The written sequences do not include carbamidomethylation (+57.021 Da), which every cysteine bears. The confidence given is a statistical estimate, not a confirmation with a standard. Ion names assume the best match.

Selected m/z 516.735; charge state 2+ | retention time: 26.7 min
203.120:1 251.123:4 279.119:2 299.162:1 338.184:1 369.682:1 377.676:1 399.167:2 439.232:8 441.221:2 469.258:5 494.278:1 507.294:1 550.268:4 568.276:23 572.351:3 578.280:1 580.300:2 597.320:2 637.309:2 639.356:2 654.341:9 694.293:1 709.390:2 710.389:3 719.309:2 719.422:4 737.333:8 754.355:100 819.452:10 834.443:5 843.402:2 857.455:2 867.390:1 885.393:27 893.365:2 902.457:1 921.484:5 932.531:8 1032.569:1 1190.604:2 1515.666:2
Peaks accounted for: 338.184 [y2]; 439.232 [y3]; 568.276 [y4]; 754.355 [y5]; 885.393 [y6]; 279.119 [b2]; 550.268 [y4-H2O]; 737.333 [y5-NH3]; 867.390 [y6-H2O]; 251.123 [a2]
Match: FMWETYR
How sure: near certain, 99%
Modifications: none
Formula: C49H65N11O12S
Calculated mass: 1031.4535 Da
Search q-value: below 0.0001
Stretches of unproven order: Y6-R7

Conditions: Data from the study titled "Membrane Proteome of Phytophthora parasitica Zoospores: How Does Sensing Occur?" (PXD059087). Species of origin: Phytophthora nicotianae. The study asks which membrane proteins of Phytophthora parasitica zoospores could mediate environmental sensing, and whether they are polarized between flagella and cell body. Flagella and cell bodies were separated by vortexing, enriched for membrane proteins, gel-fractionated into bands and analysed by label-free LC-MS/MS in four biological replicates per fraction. Sample details: material: zoospore flagella membrane fraction; time: zoospore stage; medium: V8 liquid medium, then 2% water agar for 7 days, zoospores released in water; extract: membrane-enriched (Mem-PER), SDS-PAGE gel band in-gel tryptic digest. Digestion of the proteins employed trypsin. Spectrometer: timsTOF Pro.